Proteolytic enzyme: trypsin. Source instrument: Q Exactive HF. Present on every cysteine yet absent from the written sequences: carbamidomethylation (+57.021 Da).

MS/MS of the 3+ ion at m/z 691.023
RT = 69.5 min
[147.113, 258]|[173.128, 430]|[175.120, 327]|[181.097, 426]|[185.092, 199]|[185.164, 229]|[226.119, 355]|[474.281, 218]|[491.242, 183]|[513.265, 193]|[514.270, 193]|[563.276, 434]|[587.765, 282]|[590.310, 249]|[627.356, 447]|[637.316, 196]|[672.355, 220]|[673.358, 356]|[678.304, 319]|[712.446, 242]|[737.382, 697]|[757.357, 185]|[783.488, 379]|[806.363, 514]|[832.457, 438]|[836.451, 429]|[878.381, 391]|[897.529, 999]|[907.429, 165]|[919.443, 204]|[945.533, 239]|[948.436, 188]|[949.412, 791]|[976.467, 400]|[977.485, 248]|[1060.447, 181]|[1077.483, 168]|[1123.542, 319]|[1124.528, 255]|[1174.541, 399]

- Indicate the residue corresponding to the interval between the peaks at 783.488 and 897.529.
  The gap amounts to 114.041; the matching residue is asparagine (N) at residue mass 114.043.

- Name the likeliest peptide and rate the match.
  FVRLPVANPQACEN[+0.9840]WLR
Posterior probability: 95%

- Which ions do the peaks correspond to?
  897.53 (b8); 949.41 (y7); 1174.54 (y9); 878.38 (y6); 783.49 (b7); 175.12 (y1); 587.77 (y9++); 712.45 (b6); 474.28 (y3); 1060.45 (y8-NH3); 1077.48 (y8)

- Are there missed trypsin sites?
  Missed cleavage count: 1; located after R3.